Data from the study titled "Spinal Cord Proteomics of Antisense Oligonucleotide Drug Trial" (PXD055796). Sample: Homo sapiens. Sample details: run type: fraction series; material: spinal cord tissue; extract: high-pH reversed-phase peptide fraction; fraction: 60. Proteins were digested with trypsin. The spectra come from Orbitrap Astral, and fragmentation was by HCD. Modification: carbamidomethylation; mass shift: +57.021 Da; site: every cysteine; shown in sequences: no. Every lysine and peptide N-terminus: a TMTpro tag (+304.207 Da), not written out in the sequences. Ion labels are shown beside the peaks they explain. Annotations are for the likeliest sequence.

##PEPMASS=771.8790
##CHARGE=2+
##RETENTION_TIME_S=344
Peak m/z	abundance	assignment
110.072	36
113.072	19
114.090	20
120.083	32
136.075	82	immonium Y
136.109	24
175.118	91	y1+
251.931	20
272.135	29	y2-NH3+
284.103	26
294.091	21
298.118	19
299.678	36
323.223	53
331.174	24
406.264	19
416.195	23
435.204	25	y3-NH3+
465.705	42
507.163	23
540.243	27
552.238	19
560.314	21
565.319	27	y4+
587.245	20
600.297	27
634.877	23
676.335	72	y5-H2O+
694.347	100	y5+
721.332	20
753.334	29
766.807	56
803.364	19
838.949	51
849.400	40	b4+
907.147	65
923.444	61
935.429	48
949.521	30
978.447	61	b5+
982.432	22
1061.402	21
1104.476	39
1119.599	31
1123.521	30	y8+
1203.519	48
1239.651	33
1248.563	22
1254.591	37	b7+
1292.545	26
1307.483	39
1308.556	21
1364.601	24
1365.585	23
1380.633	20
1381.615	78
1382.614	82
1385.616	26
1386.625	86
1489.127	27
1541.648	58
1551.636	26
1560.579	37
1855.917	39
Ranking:
* DNWEELYNR (confidence 0.99)
Mods: only the fixed ones | Molecular formula: C62[13C]7H100N16[15N]2O22 | Monoisotopic mass: 1541.7435 Da | Precursor mass error: -0.0 ppm | Intensity explained: 25% | Bonds covered: 5 of 8 | From protein: Puromycin-sensitive aminopeptidase (NPEPPS, P55786) | Residues: 833-841 | Precursor neutral mass: 1541.743 Da | Order not shown by the fragments: N2-E4, L6-Y7